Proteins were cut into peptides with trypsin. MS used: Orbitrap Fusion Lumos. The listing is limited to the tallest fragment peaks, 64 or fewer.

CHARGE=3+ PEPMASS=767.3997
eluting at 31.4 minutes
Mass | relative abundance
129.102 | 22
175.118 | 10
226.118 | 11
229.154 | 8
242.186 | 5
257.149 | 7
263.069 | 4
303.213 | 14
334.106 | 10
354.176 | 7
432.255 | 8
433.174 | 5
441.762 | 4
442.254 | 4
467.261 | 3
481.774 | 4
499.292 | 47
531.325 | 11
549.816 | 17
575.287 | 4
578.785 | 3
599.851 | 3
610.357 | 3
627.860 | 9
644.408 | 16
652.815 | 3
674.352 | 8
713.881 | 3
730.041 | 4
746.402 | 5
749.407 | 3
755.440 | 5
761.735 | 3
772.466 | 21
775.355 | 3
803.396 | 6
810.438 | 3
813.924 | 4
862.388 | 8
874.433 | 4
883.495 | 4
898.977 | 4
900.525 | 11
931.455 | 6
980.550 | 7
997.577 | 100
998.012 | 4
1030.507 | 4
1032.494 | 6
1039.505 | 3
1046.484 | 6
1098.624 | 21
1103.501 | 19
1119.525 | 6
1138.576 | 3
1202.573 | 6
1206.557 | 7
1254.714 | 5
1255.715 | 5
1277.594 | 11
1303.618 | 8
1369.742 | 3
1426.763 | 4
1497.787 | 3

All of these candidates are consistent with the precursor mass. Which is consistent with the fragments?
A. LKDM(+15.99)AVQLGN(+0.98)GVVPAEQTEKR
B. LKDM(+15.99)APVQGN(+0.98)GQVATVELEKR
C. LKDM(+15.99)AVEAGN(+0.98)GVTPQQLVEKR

LKDM(+15.99)AVEAGN(+0.98)GVTPQQLVEKR, listed as C.

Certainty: 0.98
Ions assigned: 175.118 is y1, 303.213 is y2, 432.255 is y3, 531.325 is y4, 644.408 is y5, 772.466 is y6, 900.525 is y7, 997.577 is y8, 499.292 is y8 2+, 1098.624 is y9, 549.816 is y9 2+, 1254.714 is y11, 627.860 is y11 2+, 1369.742 is y12, 1426.763 is y13, 713.881 is y13 2+, 1497.787 is y14, 749.407 is y14 2+, 813.924 is y15 2+, 898.977 is y17 2+, 242.186 is b2, 575.287 is b5, 674.352 is b6, 803.396 is b7, 874.433 is b8, 931.455 is b9, 1046.484 is b10, 1103.501 is b11, 1202.573 is b12, 1303.618 is b13, 755.440 is y6-NH3, 883.495 is y7-NH3, 441.762 is y7-H2O 2+, 442.254 is y7-NH3 2+, 980.550 is y8-NH3, 610.357 is b6-CH4SO, 810.438 is b8-CH4SO, 1039.505 is b11-CH4SO, 1138.576 is b12-CH4SO, 226.118 is internal PQ, 263.069 is internal DM(+15.99), 334.106 is internal DM(+15.99)A, 354.176 is internal PQQ, 433.174 is internal DM(+15.99)AV, 467.261 is internal PQQL, 1255.715 is y11 isotope